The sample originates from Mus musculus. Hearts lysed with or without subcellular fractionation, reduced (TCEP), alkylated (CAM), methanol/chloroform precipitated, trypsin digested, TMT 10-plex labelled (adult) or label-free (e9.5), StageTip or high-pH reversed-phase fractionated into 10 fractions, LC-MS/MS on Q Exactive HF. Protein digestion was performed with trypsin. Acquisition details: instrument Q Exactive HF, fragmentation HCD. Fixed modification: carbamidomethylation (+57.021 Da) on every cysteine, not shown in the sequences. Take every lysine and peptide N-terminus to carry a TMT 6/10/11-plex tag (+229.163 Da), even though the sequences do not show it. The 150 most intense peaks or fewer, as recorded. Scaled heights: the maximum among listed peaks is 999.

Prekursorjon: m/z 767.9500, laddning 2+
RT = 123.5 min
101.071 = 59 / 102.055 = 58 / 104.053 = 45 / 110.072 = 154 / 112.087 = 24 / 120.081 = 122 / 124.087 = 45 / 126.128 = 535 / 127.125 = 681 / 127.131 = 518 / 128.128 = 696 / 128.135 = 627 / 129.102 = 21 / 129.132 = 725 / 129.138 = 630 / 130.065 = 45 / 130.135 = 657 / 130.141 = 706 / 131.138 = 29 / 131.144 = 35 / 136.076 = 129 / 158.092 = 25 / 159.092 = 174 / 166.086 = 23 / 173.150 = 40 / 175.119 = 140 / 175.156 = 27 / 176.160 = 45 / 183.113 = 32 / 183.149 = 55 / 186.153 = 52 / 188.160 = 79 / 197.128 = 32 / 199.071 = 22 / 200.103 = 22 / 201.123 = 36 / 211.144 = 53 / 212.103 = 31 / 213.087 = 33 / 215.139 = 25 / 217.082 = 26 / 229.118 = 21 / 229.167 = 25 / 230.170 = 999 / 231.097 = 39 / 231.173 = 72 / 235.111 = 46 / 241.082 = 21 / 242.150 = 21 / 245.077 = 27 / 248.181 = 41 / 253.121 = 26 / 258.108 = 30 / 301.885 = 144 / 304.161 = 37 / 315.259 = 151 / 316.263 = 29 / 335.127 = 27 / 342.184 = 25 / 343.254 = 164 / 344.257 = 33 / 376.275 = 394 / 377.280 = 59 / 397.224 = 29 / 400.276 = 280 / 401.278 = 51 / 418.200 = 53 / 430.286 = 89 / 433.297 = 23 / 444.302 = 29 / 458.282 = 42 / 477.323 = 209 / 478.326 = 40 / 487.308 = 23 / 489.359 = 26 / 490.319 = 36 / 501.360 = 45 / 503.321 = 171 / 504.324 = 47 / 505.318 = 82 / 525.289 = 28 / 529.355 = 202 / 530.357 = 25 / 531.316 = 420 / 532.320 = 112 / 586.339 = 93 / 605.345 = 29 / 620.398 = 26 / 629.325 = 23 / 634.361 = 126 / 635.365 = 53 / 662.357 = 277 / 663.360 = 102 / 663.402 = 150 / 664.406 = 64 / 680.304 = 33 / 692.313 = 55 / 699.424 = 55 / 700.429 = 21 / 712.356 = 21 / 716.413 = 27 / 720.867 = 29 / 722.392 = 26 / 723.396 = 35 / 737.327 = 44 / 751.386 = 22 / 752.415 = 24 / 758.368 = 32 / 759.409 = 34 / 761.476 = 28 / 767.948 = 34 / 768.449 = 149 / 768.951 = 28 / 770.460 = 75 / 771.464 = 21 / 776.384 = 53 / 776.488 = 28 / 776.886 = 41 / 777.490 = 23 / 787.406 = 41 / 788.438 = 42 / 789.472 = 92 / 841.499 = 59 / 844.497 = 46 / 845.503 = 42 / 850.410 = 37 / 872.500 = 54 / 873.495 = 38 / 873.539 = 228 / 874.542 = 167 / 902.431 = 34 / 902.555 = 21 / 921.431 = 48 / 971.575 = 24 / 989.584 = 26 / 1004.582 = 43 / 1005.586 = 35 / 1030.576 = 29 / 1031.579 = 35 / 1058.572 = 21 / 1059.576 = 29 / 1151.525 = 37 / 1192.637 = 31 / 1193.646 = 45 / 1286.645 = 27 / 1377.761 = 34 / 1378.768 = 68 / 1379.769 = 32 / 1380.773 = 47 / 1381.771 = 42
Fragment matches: 376.275 -> y_1; 477.323 -> y_2; 663.402 -> y_3; 776.488 -> y_4; 873.539 -> y_5; 1004.582 -> y_6; 1192.637 -> y_8; 343.254 -> b_1; 400.276 -> b_2; 531.316 -> b_3; 662.357 -> b_4; 759.409 -> b_5; 872.500 -> b_6; 1058.572 -> b_7; 315.259 -> a_1; 503.321 -> a_3; 634.361 -> a_4; 844.497 -> a_6; 1030.576 -> a_7; 767.948 -> parent 2+; 342.184 -> int(MPL); 397.224 -> int(PLW); 104.053 -> imm(M); 159.092 -> imm(W); 230.170 -> tag ion; 126.128 -> tag reporter; 127.125 -> tag reporter; 127.131 -> tag reporter; 128.128 -> tag reporter; 128.135 -> tag reporter; 129.132 -> tag reporter; 129.138 -> tag reporter; 130.135 -> tag reporter; 130.141 -> tag reporter; 131.138 -> tag reporter; 131.144 -> tag reporter; 231.173 -> tag ion isotope; 316.263 -> a_1 isotope; 344.257 -> b_1 isotope; 377.280 -> y_1 isotope; 401.278 -> b_2 isotope; 478.326 -> y_2 isotope; 504.324 -> a_3 isotope; 532.320 -> b_3 isotope; 635.365 -> a_4 isotope; 663.360 -> b_4 isotope; 664.406 -> y_3 isotope; 777.490 -> y_4 isotope; 845.503 -> a_6 isotope; 874.542 -> y_5 isotope; 1005.586 -> y_6 isotope; 1031.579 -> a_7 isotope; 1193.646 -> y_8 isotope
Best candidate: LGMMPLWTK (99%)
Elemental formula: C66[13C]8H121N13[15N]2O15S2 | Monoisotopic mass: 1533.8817 Da | Explained intensity: 71% | Cleavages seen: 8 of 8 | Measured neutral mass: 1533.885 Da | Residues whose order the peaks leave open: none